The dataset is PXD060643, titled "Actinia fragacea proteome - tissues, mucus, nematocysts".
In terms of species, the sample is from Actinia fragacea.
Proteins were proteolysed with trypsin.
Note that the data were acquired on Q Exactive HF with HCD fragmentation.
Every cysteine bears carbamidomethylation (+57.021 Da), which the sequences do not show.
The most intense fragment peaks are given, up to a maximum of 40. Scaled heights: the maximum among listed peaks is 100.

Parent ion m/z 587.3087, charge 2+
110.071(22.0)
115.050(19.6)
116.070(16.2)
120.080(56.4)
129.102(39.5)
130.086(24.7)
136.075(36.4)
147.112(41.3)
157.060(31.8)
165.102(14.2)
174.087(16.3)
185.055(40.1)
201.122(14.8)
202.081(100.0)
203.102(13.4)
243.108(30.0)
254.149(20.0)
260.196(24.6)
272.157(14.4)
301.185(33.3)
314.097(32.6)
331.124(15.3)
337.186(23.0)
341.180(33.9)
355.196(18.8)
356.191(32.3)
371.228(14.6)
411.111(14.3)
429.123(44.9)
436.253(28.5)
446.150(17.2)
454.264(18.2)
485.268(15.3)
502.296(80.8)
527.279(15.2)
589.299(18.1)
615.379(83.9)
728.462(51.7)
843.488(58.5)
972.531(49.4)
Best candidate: SNEDLINQLK
Certainty: 99%
Could also be: none close
Molecular formula: C49H84N14O19
Calculated mass: 1172.6037 Da
Precursor error: -0.7 ppm
Share of listed intensity explained: 64%
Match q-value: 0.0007
Source protein: Protein-L-isoaspartate O-methyltransferase (LOC116293416, A0A6P8HNT2)
Location: 26-35
Observed mass: 1172.603 Da
Ion assignments:
202.08,b2
615.38,y5
502.30,y4
843.49,y7
728.46,y6
972.53,y8
429.12,b4-NH3
147.11,y1
185.06,b2-NH3
129.10,y1-H2O
314.10,b3-NH3
356.19,internal INQ
243.11,internal NQ
130.09,y1-NH3
260.20,y2
446.15,b4
174.09,a2
331.12,b3
485.27,y4-NH3
371.23,y3-NH3